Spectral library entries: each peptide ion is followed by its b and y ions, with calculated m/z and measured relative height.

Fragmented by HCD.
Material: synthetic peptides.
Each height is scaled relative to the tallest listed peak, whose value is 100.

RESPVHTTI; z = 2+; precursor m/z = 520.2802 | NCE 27
(132.10,2) y1
(233.15,12) y2
(286.15,2) b2
(334.20,11) y3
(353.69,73) b6(2+)
(373.18,3) b3
(404.21,100) b7(2+)
(454.73,57) b8(2+)
(471.26,14) y4
(569.30,58) b5
(667.38,2) y6
(706.36,51) b6
(807.41,9) b7

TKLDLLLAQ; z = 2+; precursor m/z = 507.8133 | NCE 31
(147.08,100) y1
(218.11,69) y2
(230.15,7) b2
(331.20,10) y3
(343.23,5) b3
(399.26,2) b7(2+)
(444.28,4) y4
(458.26,10) b4
(571.34,16) b5
(684.43,40) b6
(797.51,27) b7
(868.55,20) b8

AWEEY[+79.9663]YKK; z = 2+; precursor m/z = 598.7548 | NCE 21
(147.11,12) y1
(258.12,93) b2
(275.21,2) y2
(387.17,17) b3
(438.27,5) y3
(470.20,13) y6(2+)
(516.21,3) b4
(563.24,45) y7(2+)
(681.30,14) y4
(759.24,4) b5
(810.34,36) y5
(939.39,100) y6
(1050.40,5) b7

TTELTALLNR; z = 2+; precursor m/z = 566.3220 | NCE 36
(175.12,7) y1
(203.10,29) b2
(289.16,11) y2
(332.15,13) b3
(402.25,22) y3
(445.23,1) b4
(515.33,29) y4
(586.37,51) y5
(687.41,100) y6
(800.50,61) y7
(929.54,64) y8
(1030.59,4) y9